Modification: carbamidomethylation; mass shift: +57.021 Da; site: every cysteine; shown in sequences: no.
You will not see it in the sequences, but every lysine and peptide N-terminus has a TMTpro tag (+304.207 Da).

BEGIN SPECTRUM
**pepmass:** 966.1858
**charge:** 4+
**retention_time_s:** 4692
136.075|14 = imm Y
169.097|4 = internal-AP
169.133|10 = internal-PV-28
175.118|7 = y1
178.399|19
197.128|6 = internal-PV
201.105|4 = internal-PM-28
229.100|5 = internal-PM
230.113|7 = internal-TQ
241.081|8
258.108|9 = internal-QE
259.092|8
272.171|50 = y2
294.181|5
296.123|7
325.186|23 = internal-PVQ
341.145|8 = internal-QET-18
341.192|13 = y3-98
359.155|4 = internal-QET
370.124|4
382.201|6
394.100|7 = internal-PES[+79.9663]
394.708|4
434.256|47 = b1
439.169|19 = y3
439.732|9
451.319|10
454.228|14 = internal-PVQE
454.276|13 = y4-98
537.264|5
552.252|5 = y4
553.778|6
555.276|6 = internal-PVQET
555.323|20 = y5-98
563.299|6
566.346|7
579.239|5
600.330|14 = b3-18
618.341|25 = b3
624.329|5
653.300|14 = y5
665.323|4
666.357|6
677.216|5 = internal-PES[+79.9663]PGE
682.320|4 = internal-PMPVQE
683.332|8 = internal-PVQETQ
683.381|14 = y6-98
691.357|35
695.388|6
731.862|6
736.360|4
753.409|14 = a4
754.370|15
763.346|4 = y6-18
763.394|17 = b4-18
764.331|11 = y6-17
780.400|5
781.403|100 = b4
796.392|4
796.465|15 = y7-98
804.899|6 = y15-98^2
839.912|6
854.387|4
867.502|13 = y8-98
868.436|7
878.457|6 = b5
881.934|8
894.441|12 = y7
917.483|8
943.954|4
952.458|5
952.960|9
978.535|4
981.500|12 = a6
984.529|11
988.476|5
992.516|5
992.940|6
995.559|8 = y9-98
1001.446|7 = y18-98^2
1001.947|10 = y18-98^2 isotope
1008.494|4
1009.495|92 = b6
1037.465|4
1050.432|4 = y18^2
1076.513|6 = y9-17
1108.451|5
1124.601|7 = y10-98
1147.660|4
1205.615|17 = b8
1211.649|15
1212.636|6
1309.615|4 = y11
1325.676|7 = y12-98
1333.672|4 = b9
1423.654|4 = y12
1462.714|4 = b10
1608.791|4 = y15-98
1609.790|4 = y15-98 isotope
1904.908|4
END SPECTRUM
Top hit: EPSYPMPVQETQAPES[+79.9663]PGENSEQALQTLS[+79.9663]PR
Estimated confidence: 0.99
Competing matches: none
Modifications: phosphorylation on S16 and phosphorylation on S29
Molecular formula: C152[13C]7H252N40[15N]2O63P2S
Cleavages seen: 17 of 30
Source protein: Mitochondrial antiviral-signaling protein (MAVS, Q7Z434)
Organism: Homo sapiens
Neutral mass: 3860.714 Da
Order taken from the database: P2-S3, P7-V8, T11-A13, P14-E19, S21-A24, L25-Q26

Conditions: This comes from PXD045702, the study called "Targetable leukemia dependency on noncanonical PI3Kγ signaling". Sample: Homo sapiens. Sample conditions: extract: phosphopeptide enrichment (Fe-NTA). Cleaved with trypsin. Instrument: Orbitrap Fusion Lumos (fragmentation by HCD).